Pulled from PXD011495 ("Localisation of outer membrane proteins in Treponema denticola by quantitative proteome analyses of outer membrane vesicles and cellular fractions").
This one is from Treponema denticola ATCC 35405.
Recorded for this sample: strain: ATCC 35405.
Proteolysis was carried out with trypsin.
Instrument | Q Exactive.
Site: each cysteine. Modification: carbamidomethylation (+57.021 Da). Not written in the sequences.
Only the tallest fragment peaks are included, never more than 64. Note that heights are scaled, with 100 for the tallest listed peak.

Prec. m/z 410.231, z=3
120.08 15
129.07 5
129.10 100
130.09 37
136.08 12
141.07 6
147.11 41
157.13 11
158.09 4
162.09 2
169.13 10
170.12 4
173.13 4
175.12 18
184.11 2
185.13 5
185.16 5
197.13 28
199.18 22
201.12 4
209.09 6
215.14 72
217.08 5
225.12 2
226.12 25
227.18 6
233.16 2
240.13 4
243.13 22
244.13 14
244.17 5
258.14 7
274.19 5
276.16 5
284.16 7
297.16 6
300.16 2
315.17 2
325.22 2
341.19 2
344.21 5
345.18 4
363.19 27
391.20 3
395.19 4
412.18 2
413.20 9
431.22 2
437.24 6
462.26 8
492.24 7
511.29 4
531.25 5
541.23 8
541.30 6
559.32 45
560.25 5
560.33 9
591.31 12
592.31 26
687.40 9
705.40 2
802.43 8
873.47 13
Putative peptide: LEIADKPVSEK, almost certain, 99%
Formula: C54H93N13O19; Intensity explained: 61%; Backbone bonds with an ion: 8 of 10; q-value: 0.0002; Protein: Lipoprotein, putative (TDE_2540, Q73JX3); Species: Treponema denticola; Order taken from the database: L1-E2, K6-P7
Ions assigned: 129.10 = y(1)-H2O; 215.14 = a(2); 147.11 = y(1); 130.09 = y(1)-NH3; 197.13 = int(PV); 363.19 = y(3); 243.13 = b(2); 244.13 = int(DK); 873.47 = y(8); 157.13 = int(IA-CO); 169.13 = int(PV-CO); 687.40 = y(6); 413.20 = int(PVSE); 802.43 = y(7); 462.26 = y(4); 258.14 = y(2)-H2O; 284.16 = int(PVS); 437.24 = y(8)++; 541.30 = y(5)-H2O; 344.21 = y(6)++; 276.16 = y(2); 217.08 = int(SE); 185.13 = int(IA); 345.18 = y(3)-H2O; 225.12 = b(2)-H2O; 325.22 = int(KPV); 315.17 = int(ADK); 300.16 = int(IAD)